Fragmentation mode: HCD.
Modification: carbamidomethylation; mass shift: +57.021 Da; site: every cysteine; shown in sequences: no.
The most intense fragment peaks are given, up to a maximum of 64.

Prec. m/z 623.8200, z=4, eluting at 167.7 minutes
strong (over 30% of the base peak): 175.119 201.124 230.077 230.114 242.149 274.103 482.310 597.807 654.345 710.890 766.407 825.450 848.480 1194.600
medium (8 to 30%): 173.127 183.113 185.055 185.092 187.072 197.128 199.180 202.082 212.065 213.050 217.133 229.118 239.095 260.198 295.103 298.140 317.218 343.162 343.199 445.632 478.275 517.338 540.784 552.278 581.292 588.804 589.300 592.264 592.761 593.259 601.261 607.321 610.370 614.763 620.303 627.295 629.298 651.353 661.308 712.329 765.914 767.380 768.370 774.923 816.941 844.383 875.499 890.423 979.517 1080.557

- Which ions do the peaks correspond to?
  260.198 y2, 317.218 y3, 517.338 y5, 848.480 y8, 979.517 y9, 1080.557 y10, 540.784 y10++, 1194.600 y11, 597.807 y11++, 654.345 y12++, 710.890 y13++, 774.923 y14++, 825.450 y15++, 230.077 b2, 343.162 b3, 588.804 y11-H2O++, 589.300 y11-NH3++, 765.914 y14-H2O++, 766.407 y14-NH3++, 816.941 y15-NH3++, 212.065 b2-H2O, 213.050 b2-NH3, 202.082 a2, 173.127 internal VT-CO, 183.113 internal VT-H2O, 187.072 internal GE, 201.124 internal VT, 229.118 internal EV, 230.114 internal TQ, 242.149 internal LQ, 274.103 internal SGE, 343.199 internal TQL

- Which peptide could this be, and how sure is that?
  DNLQSGEVTQLLNTMGHHTVGLK (confident)

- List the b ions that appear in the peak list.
  b2 and b3.

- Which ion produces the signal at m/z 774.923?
  Peak m/z 774.923 -> y14++: the last 14 residues (QLLNTMGHHTVGLK), charge 2+.